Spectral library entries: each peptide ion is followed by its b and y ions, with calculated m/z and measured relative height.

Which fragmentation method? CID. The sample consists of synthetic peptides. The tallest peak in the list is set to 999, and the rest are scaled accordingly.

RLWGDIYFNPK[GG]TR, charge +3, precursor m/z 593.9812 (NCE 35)
  175.119,10 y1
  270.192,20 b2
  276.167,80 y2
  308.182,430 y4(2+)
  365.204,180 y5(2+)
  371.206,20 b6(2+)
  438.738,260 y6(2+)
  452.737,160 b7(2+)
  456.272,100 b3
  513.293,20 b4
  518.305,90 y3
  520.270,160 y7(2+)
  526.272,270 b8(2+)
  576.812,140 y8(2+)
  583.293,110 b9(2+)
  615.357,999 y4
  628.320,190 b5
  631.819,10 b10(2+)
  662.836,10 y10(2+)
  729.400,509 y5
  741.404,579 b6
  752.888,30 b11(2+)
  755.875,10 y11(2+)
  803.412,40 b12(2+)
  812.418,20 y12(2+)
  876.469,200 y6
  904.468,679 b7
  1039.532,40 y7
  1051.536,170 b8
  1165.579,120 b9

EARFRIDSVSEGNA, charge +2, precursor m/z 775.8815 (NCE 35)
  261.119,20 y3
  357.188,30 b3
  390.162,20 y4
  444.738,400 b7(2+)
  477.194,50 y5
  488.254,30 b8(2+)
  504.257,20 b4
  537.788,40 b9(2+)
  576.262,10 y6
  581.304,80 b10(2+)
  645.826,350 b11(2+)
  660.358,40 b5
  663.294,160 y7
  674.336,60 b12(2+)
  675.842,90 y12(2+)
  711.360,999 y13(2+)
  731.358,579 b13(2+)
  888.469,420 b7
  891.405,30 y9
  1194.575,60 y11
  1290.644,10 b11

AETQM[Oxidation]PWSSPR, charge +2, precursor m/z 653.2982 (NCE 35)
  201.087,40 b2
  272.172,140 y2
  302.135,50 b3
  359.204,300 y3
  365.188,30 y6(2+)
  430.193,50 b4
  438.705,30 y7(2+)
  446.236,220 y4
  502.735,130 y8(2+)
  553.258,759 y9(2+)
  577.229,400 b5
  617.780,180 y10(2+)
  632.315,190 y5
  674.281,20 b6
  729.368,999 y6
  860.361,100 b7
  876.403,470 y7
  947.393,150 b8
  1004.462,70 y8
  1034.425,80 b9
  1105.510,90 y9
  1131.478,50 b10

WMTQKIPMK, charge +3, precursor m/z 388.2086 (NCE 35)
  147.113,100 y1
  188.107,50 y3(2+)
  244.649,130 y4(2+)
  278.153,20 y2
  308.696,30 y5(2+)
  318.127,50 b2
  338.168,40 b5(2+)
  372.725,130 y6(2+)
  375.206,999 y3
  394.710,40 b6(2+)
  419.175,20 b3
  423.249,300 y7(2+)
  443.236,70 b7(2+)
  488.290,829 y4
  508.756,100 b8(2+)
  547.233,30 b4
  616.385,40 y5
  675.328,70 b5
  744.444,10 y6